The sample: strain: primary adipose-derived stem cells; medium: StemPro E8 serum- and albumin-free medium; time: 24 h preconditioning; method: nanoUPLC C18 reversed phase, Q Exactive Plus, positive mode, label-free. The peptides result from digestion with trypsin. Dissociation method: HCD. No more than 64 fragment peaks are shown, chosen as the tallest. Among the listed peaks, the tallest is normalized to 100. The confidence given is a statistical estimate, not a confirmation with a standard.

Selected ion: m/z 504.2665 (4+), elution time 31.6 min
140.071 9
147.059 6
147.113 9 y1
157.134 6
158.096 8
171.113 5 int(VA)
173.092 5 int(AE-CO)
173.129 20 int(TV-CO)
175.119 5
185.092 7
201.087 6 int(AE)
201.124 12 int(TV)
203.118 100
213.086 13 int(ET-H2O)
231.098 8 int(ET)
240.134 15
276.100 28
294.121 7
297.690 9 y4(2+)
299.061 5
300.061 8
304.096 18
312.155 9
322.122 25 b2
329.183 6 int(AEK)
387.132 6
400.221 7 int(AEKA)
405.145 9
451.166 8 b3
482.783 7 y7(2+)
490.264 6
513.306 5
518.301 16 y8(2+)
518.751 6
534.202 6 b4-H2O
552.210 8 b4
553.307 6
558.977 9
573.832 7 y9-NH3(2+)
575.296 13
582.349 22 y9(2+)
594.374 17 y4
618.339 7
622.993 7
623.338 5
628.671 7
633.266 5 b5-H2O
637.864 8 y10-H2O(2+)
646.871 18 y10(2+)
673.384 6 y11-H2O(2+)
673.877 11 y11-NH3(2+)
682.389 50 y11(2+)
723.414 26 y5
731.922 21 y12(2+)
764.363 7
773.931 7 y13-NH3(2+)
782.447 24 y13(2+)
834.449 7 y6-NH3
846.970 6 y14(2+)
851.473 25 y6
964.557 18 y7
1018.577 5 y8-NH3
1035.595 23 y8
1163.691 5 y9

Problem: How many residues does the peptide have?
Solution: 16 residues in total.

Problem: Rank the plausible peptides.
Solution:
* (carb)-FMETVAEKALQEYRKK [almost certain, 99%]

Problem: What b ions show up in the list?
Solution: b2, b3 and b4.

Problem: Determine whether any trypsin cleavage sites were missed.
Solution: The sequence shows 3: after K8, R14 and K15.

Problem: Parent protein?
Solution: Clusterin (CLU, P10909), residues 430 to 445.